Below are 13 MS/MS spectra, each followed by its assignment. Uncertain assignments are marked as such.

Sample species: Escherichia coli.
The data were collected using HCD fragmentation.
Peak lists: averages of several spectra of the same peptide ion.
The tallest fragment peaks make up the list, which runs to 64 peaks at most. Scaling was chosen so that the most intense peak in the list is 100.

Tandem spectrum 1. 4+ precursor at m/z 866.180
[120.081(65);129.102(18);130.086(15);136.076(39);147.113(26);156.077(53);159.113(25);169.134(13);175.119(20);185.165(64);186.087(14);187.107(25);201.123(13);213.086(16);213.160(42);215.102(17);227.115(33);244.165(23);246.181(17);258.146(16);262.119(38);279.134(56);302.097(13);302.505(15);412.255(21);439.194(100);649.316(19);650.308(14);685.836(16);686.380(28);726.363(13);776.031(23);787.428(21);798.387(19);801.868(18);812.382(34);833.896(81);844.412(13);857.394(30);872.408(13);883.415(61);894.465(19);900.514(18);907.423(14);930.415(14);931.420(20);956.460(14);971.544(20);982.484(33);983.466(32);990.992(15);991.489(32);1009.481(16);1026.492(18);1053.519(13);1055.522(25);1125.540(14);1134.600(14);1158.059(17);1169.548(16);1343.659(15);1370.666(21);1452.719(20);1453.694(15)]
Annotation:
120.08,immonium F
136.08,immonium Y
156.08,y1
185.17,a2
201.12,internal LS
213.09,internal PD
213.16,b2
227.12,y2
258.15,internal LSG
439.19,y4
650.31,y13-17(2+)
798.39,y16(2+)
833.90,y17(2+)
894.47,y9
982.48,y21-17(2+)
990.99,y21(2+)
991.49,y10-18
1009.48,y10
1055.52,y22(2+)
1453.69,y14
Suggested sequence: VIEAN[Deamidated]TYLSGVGFESGGLAAAHAVHN[Deamidated]GLTAIPDAH
Assignment confidence: 90%
From protein: Glycerol dehydrogenase (gldA, P0A9S5)
Protein positions: 233-267
Protein's organism: Escherichia coli

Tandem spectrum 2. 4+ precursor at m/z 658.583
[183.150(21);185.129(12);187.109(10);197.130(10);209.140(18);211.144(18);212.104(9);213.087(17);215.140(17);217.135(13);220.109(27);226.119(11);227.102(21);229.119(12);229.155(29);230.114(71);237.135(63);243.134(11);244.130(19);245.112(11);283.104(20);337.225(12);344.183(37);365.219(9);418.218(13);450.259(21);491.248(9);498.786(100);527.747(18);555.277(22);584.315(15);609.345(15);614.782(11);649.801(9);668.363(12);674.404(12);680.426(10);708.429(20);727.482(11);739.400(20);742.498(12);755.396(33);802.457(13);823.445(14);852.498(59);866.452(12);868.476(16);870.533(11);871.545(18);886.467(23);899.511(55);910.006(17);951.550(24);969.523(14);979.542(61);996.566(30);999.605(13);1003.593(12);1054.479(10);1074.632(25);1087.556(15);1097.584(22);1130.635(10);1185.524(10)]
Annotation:
209.14,a2
212.10,internal GAT-18
230.11,internal GAT
237.14,b2
418.22,y3
555.28,y4
668.36,y5
755.40,y6
868.48,y7
969.52,y8
1097.58,y10
Suggested sequence: VHPDDLQRVDDMLGATLSLHGWR
Assignment confidence: 90%
From protein: Flagellar assembly protein FliH (fliH, P31068)
Protein positions: 165-187
Protein's organism: Escherichia coli

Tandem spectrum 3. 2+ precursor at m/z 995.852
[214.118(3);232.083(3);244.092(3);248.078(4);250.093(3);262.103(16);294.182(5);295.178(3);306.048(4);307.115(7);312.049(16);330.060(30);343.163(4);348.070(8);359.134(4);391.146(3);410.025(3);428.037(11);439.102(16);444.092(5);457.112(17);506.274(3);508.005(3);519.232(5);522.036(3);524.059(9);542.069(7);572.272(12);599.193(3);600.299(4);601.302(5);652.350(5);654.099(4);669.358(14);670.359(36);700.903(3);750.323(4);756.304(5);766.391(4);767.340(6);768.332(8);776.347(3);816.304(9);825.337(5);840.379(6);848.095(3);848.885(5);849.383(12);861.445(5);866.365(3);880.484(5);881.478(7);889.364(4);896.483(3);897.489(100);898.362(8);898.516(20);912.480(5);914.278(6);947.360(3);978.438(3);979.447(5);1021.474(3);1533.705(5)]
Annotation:
214.12,b2
244.09,y2-18
262.10,y2
343.16,b3
391.15,y3
866.37,b7
881.48,b8-98
914.28,y8-98
979.45,b8
Suggested sequence: VNELS[Phospho]KDIGS[Phospho]ES[Phospho]TEDQ
Assignment confidence: 50%
Next best: VNELS[Phospho]KDIGS[Phospho]EST[Phospho]EDQ [20%]; VNELS[Phospho]KDIGSES[Phospho]T[Phospho]EDQ [15%]
The doubt is over which residue is modified.

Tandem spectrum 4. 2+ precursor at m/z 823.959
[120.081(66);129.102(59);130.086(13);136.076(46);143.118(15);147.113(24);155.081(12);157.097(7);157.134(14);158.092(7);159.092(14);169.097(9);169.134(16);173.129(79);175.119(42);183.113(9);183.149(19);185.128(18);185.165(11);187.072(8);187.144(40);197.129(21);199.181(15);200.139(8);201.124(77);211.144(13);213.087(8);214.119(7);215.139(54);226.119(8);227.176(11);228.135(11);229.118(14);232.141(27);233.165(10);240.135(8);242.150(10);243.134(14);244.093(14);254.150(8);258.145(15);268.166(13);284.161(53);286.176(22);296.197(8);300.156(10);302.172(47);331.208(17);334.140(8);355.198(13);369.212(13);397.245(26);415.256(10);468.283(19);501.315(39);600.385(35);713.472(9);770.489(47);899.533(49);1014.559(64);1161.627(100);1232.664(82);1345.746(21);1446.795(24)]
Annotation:
120.08,immonium F
129.10,internal VG-28
157.10,internal VG
157.13,internal LA-28
158.09,y1-17
173.13,a2
175.12,y1
183.11,b2-18
185.13,internal LA
187.07,internal EG
187.14,internal TL-28
197.13,internal TL-18
201.12,b2
215.14,internal TL
232.14,y2
268.17,internal TLA-18
284.16,b3-18
286.18,internal TLA
300.16,internal EGI
302.17,b3
331.21,y3
334.14,internal AFD
397.25,b4-18
415.26,b4
468.28,b5-18
501.32,y5
600.39,y6
713.47,y7
770.49,y8
899.53,y9
1014.56,y10
1161.63,y11
1232.66,y12
1345.75,y13
1446.80,y14
Suggested sequence: TVTLAFDEGIVGLVGR
Assignment confidence: 99%
From protein: Phosphoenolpyruvate-dependent phosphotransferase system (ptsP, P37177)
Protein positions: 65-80
Protein's organism: Escherichia coli

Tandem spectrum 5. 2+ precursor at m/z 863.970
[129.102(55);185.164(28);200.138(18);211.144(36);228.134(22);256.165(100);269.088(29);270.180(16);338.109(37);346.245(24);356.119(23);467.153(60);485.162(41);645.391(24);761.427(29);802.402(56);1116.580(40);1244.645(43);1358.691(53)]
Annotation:
129.10,a2
200.14,internal AK
228.13,internal IN
256.17,b3
270.18,internal GVI
346.25,y3
645.39,y6
1116.58,y10
1244.65,y12
1358.69,y13
Suggested sequence: VGVINGAEQDVAEVAKK
Assignment confidence: 90%
From protein: Lipoprotein 28 (nlpA, P04846)
Protein positions: 36-52
Protein's organism: Escherichia coli

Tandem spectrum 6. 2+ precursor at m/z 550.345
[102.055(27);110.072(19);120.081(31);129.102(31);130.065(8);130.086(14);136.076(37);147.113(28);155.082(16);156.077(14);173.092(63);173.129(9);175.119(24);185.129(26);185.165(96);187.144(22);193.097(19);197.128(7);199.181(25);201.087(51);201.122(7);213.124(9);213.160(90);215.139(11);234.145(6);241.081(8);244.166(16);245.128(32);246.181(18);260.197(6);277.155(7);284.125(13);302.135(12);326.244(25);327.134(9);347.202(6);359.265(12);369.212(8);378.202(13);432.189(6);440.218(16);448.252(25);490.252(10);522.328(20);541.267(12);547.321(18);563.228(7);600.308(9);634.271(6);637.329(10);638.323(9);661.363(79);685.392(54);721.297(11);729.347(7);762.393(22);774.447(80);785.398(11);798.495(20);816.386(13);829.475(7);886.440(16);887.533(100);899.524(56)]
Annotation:
175.12,y1
185.17,a2
213.16,b2
326.24,b3
347.20,y3
448.25,y4
547.32,y5
661.36,y6
774.45,y7
887.53,y8
Suggested sequence: VIILNVTTAR
Assignment confidence: 99%

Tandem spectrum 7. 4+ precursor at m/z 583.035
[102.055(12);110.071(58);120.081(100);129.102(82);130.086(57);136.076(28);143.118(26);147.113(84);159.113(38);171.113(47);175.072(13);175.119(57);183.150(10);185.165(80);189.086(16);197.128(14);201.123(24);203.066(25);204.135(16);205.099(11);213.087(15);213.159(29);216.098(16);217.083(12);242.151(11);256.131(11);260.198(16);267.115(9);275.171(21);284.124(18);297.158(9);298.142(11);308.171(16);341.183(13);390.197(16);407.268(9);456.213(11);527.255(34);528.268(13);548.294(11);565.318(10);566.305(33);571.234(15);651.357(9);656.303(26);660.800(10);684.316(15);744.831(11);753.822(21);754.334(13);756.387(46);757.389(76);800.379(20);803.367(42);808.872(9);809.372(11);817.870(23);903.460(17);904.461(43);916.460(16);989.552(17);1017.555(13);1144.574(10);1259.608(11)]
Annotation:
102.06,immonium E
110.07,immonium H
120.08,immonium F
129.10,y1-18
130.09,y1-17
147.11,y1
185.17,a2
201.12,y2-17
213.16,b2
275.17,y3
341.18,internal PDK
390.20,y4
456.21,internal PDKD
527.26,y5
571.23,internal PDKDD
656.30,y6
684.32,internal PDKDDL
800.38,y14(2+)
803.37,y7
916.46,y8
1144.57,y10
1259.61,y11
Suggested sequence: VLDSVSEPDKDDLLFEHDGAK
Assignment confidence: 99%
From protein: Iron-sulfur cluster assembly protein SufA (sufA, P77667)
Protein positions: 56-76
Protein's organism: Escherichia coli

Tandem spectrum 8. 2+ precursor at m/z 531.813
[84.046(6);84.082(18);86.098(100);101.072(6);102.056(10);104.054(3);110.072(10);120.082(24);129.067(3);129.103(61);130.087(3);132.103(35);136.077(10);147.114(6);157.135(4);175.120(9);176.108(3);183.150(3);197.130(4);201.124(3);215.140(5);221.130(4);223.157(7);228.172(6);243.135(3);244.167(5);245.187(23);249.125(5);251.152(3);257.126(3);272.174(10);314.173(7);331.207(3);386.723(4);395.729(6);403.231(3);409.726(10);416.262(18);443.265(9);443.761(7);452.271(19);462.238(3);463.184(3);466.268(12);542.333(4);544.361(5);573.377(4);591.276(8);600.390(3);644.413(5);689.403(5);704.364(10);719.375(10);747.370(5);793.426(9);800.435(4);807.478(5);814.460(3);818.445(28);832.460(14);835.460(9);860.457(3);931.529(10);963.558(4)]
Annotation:
84.05,immonium E-18
84.08,immonium K-17
86.10,immonium L/I
102.06,immonium E
120.08,immonium F
132.10,y1
215.14,internal EL-28
228.17,b2
243.14,internal EL
245.19,y2
409.73,b7(2+)
443.27,internal KKGE
462.24,internal KGEF
463.18,internal GEFE
466.27,b8(2+)
542.33,b5
689.40,b6
800.44,b7-18
818.45,b7
835.46,y7
931.53,b8
963.56,y8
Suggested sequence: VKKGEFELL
Assignment confidence: 99%
From protein: Periplasmic beta-glucosidase (bglX, P33363)
Protein positions: 757-765
Protein's organism: Escherichia coli

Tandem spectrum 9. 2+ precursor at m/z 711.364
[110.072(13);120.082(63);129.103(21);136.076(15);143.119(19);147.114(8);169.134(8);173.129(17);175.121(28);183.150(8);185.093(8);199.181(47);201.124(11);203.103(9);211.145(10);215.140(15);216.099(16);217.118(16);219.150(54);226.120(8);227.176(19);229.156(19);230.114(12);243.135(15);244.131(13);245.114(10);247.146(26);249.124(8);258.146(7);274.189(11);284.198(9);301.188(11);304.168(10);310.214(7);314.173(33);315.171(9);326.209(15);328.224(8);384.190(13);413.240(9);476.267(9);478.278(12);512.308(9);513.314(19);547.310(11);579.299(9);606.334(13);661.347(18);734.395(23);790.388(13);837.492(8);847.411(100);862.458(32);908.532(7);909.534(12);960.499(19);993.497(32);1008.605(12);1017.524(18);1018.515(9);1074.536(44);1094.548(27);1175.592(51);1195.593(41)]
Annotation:
120.08,immonium F
175.12,y1
216.10,internal TGG
219.15,a2
247.15,b2
274.19,y2
476.27,y4
547.31,y5
579.30,y12-18(2+)
661.35,y6
790.39,y7
847.41,y8
960.50,y9
1074.54,y11
1175.59,y12
Suggested sequence: VFTGGIGENAAMVR
Assignment confidence: 99%
From protein: Acetate kinase (ackA, P0A6A3)
Protein positions: 329-342
Protein's organism: Escherichia coli

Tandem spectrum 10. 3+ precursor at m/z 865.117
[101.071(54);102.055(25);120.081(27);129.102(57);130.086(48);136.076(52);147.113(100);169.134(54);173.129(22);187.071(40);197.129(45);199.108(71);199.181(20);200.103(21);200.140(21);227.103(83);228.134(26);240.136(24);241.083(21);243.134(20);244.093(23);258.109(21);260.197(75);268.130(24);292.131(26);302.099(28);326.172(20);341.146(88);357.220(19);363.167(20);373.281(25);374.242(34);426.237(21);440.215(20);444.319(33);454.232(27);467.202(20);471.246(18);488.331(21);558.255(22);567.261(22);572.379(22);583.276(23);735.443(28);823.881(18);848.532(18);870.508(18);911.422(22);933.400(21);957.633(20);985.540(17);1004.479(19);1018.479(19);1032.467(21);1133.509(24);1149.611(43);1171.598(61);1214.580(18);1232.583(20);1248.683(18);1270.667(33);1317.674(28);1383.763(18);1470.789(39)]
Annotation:
101.07,immonium Q
102.06,immonium E
129.10,y1-18
130.09,y1-17
136.08,immonium Y
147.11,y1
169.13,a2
197.13,b2
260.20,y2
326.17,b3
341.15,internal PEN
357.22,internal SLVG
363.17,internal YQA
373.28,y3
440.22,b4
444.32,y4
454.23,internal PENL
572.38,y5
583.28,internal PENLE
735.44,y6
848.53,y7
985.54,y8
1171.60,y10
1270.67,y11
1383.76,y12
1470.79,y13
Suggested sequence: VPENLEEQAISLVGEDLYQALIK and a sodium ion in place of a proton (+21.982 Da), position not fixed by the fragments
Assignment confidence: 99%
From protein: UDP-galactopyranose mutase (glf, P37747)
Protein positions: 127-149
Protein's organism: Escherichia coli

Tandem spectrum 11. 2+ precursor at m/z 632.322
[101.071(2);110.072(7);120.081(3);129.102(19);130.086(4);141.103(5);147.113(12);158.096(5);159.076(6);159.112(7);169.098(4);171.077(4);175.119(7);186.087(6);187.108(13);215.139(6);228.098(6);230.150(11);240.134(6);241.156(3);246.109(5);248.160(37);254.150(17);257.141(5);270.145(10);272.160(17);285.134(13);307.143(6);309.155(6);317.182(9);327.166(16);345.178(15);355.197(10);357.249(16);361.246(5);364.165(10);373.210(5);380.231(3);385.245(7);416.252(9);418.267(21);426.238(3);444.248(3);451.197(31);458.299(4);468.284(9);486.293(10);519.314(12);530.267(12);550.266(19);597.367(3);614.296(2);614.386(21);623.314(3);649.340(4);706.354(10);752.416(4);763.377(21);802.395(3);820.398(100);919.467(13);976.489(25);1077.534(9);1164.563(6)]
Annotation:
129.10,y1-18
130.09,y1-17
147.11,y1
159.08,internal TG
159.11,a2
169.10,b2-18
187.11,b2
228.10,internal STG-18
246.11,internal STG
270.15,b3-18
307.14,y2
317.18,a4
327.17,b4-18
345.18,b4
364.17,y3
416.25,a5
426.24,b5-18
444.25,b5
451.20,y4
530.27,y12-18(2+)
550.27,y5
623.31,parent-18(2+)
649.34,y6
706.35,y7
763.38,y8
802.40,y9-18
820.40,y9
919.47,y10
976.49,y11
1077.53,y12
1164.56,y13
Suggested sequence: VSTGVGGGVVSGC[Carbamidomethyl]K
Assignment confidence: 99%
From protein: N-acetylmannosamine kinase (nanK, P45425)
Protein positions: 129-142
Protein's organism: Escherichia coli

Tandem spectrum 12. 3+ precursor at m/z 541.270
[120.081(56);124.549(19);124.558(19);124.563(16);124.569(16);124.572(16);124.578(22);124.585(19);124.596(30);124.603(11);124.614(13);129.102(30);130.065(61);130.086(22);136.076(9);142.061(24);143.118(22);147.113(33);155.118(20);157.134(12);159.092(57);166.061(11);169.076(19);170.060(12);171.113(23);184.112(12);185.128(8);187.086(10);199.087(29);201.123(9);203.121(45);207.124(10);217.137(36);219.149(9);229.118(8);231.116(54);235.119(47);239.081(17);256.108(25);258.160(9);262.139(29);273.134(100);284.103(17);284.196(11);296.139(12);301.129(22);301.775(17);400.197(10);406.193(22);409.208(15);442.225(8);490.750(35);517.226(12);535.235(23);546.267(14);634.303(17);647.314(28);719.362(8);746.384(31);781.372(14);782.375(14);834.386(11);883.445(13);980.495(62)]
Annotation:
120.08,immonium F
129.10,y1-18
130.09,y1-17
143.12,a2
147.11,y1
171.11,b2
262.14,y2
284.20,b3
406.19,y4
517.23,y5-18
535.24,y5
634.30,y6
781.37,y7
782.38,y7+i
Suggested sequence: VALIEN[Deamidated]AEFVEGSDK
Assignment confidence: 99%
From protein: Methionine--tRNA ligase (metG, P00959)
Protein positions: 583-597
Protein's organism: Escherichia coli

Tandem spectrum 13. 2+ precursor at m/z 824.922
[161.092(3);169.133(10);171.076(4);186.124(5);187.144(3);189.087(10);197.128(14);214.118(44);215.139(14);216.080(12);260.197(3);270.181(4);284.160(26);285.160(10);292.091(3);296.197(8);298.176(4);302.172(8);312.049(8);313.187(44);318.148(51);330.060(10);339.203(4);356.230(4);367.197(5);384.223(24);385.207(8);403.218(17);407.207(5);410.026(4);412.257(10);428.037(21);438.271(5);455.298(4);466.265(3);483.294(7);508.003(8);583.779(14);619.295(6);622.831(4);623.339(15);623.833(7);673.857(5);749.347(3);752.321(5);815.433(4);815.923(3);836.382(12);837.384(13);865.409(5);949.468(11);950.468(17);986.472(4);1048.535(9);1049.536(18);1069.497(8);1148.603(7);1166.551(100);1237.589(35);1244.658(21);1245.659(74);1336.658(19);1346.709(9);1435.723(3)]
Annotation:
186.12,a2
214.12,b2
270.18,internal VVA
313.19,b3
384.22,internal NVVA
407.21,y3
412.26,b4
455.30,a5
466.27,b5-17
483.29,b5
583.78,y10(2+)
619.30,y11(2+)
752.32,y6
815.92,parent-18(2+)
865.41,y7
1069.50,y9
1166.55,y10
1237.59,y11
1336.66,y12
1435.72,y13
Suggested sequence: VNVVAPGFIETDMTR
Assignment confidence: 99%
From protein: 3-oxoacyl-[acyl-carrier-protein] reductase FabG (fabG, P0AEK2)
Protein positions: 176-190
Protein's organism: Escherichia coli